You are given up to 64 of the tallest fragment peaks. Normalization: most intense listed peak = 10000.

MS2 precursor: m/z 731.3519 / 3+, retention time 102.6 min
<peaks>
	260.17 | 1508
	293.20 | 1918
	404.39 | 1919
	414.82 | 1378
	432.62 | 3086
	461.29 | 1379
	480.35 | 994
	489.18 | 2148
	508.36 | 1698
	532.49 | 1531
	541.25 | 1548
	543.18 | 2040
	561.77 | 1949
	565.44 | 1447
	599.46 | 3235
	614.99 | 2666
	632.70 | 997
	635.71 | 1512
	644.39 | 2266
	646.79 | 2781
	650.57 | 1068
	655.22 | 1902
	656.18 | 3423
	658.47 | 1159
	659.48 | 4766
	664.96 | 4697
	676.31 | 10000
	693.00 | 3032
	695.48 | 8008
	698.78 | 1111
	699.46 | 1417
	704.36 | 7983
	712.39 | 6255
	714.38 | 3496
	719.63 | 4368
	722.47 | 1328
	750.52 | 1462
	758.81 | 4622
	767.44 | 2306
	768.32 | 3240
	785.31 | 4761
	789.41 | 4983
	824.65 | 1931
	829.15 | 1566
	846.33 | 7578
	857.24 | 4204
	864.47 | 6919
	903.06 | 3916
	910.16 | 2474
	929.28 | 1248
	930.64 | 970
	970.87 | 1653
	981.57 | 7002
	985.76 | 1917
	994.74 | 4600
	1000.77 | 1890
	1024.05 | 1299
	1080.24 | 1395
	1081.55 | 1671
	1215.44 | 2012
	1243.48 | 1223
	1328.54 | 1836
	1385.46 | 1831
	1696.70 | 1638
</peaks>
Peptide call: GSGWLNGLGGSGN[Deamidated]GLGMGSASGLGK (75%) / something else (25%)
Precursor neutral mass: 2191.034 Da
Marked peaks:
<peaks>
	260.17 | 1508 [none]
	293.20 | 1918 [none]
	404.39 | 1919 [y9++]
	414.82 | 1378 [none]
	432.62 | 3086 [y10++]
	461.29 | 1379 [y5+]
	480.35 | 994 [none]
	489.18 | 2148 [y11++]
	508.36 | 1698 [none]
	532.49 | 1531 [y6+]
	541.25 | 1548 [none]
	543.18 | 2040 [none]
	561.77 | 1949 [none]
	565.44 | 1447 [none]
	599.46 | 3235 [b14-H2O++]
	614.99 | 2666 [b6+]
	632.70 | 997 [none]
	635.71 | 1512 [none]
	644.39 | 2266 [none]
	646.79 | 2781 [none]
	650.57 | 1068 [none]
	655.22 | 1902 [b7-NH3+]
	656.18 | 3423 [none]
	658.47 | 1159 [none]
	659.48 | 4766 [none]
	664.96 | 4697 [b15++]
	676.31 | 10000 [y8+]
	693.00 | 3032 [b16++]
	695.48 | 8008 [none]
	698.78 | 1111 [none]
	699.46 | 1417 [none]
	704.36 | 7983 [y17++]
	712.39 | 6255 [none]
	714.38 | 3496 [none]
	719.63 | 4368 [none]
	722.47 | 1328 [none]
	750.52 | 1462 [none]
	758.81 | 4622 [b17++]
	767.44 | 2306 [b8-H2O+]
	768.32 | 3240 [b8-NH3+]
	785.31 | 4761 [b8+]
	789.41 | 4983 [y19++]
	824.65 | 1931 [none]
	829.15 | 1566 [none]
	846.33 | 7578 [y20++]
	857.24 | 4204 [b20-H2O++]
	864.47 | 6919 [y10+]
	903.06 | 3916 [y21++]
	910.16 | 2474 [b21++]
	929.28 | 1248 [b22-H2O++]
	930.64 | 970 [none]
	970.87 | 1653 [none]
	981.57 | 7002 [none]
	985.76 | 1917 [none]
	994.74 | 4600 [b23++]
	1000.77 | 1890 [none]
	1024.05 | 1299 [none]
	1080.24 | 1395 [none]
	1081.55 | 1671 [none]
	1215.44 | 2012 [b14+]
	1243.48 | 1223 [none]
	1328.54 | 1836 [b15+]
	1385.46 | 1831 [b16+]
	1696.70 | 1638 [none]
</peaks>

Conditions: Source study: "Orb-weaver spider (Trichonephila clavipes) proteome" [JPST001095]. Taxon: Trichonephila clavipes. The sample: material: dragline silk. Digestion: trypsin. Acquisition was done on LTQ Orbitrap. Fragment tolerance: 0.5 m/z.